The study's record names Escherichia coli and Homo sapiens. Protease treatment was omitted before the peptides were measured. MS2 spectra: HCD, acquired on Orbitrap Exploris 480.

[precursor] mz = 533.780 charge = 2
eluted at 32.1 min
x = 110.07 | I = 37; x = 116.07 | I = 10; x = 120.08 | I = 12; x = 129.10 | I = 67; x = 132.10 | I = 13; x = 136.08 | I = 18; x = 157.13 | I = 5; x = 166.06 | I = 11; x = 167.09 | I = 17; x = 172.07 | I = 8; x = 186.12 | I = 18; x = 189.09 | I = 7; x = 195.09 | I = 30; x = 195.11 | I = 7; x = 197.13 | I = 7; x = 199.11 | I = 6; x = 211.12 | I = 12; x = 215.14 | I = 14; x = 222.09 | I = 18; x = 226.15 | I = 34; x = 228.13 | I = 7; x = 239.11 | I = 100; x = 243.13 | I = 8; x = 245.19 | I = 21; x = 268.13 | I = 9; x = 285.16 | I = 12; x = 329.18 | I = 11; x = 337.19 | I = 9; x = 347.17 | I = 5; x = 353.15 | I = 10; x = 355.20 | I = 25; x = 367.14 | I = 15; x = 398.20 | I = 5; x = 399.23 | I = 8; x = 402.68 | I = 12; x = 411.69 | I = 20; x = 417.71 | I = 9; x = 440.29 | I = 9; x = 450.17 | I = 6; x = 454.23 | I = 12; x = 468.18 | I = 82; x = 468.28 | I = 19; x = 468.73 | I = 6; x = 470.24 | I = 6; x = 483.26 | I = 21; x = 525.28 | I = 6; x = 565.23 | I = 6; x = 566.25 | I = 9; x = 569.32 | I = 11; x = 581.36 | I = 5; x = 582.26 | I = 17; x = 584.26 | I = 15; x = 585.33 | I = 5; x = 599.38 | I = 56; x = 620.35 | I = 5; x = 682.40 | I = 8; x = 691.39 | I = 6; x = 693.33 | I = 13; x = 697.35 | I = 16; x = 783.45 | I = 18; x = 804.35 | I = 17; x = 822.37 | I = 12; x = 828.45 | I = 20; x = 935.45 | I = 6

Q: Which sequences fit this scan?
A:
  THNDPKELL, probability 0.99

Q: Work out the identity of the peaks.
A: 110.07 -> Imm-H, 132.10 -> y1, 211.12 -> a2, 215.14 -> internal-EL-CO, 226.15 -> internal-PK, 239.11 -> b2, 243.13 -> internal-EL, 245.19 -> y2, 337.19 -> internal-PKE-H2O, 347.17 -> b6^2, 353.15 -> b3, 355.20 -> internal-PKE, 367.14 -> internal-HND, 402.68 -> b7-H2O^2, 411.69 -> b7^2, 450.17 -> b4-H2O, 468.18 -> b4, 468.28 -> internal-PKEL, 483.26 -> y8^2, 565.23 -> b5, 581.36 -> y5-H2O, 599.38 -> y5, 693.33 -> b6, 822.37 -> b7, 828.45 -> y7, 935.45 -> b8

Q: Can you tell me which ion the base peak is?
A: The signal at m/z 239.11 is annotated b2: the first 2 residues (TH), charge 1+.

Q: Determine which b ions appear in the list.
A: b2, b3, b4, b5, b6, b7 and b8.

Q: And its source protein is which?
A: Glutamate--cysteine ligase regulatory subunit (GCLM, P48507, Homo sapiens), residues 213 to 221.

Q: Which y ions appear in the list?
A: y1, y2, y5, y7 and y8.